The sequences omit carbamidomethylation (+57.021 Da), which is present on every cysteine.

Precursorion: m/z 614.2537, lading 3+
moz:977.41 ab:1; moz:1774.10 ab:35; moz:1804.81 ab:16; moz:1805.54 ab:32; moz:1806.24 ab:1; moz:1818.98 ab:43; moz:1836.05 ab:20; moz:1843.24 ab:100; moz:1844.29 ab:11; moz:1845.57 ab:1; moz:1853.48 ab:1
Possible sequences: {"CWDECLESSQYHAR": 0.60}
Observed mass: 1839.739 Da
Fragment matches:
ion	m/z
y8	977.41

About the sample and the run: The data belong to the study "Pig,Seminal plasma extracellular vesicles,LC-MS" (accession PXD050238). The sample derives from Sus scrofa domesticus. Sample conditions: strain: Yorkshire; material: seminal plasma extracellular vesicles; extract: ultracentrifugation-isolated vesicles, urea lysis, FASP trypsin digest. Digested with trypsin. Mass spectrometer: Orbitrap Fusion. Fragmentation method: HCD. MS2 resolution: low (0.5 m/z tolerance).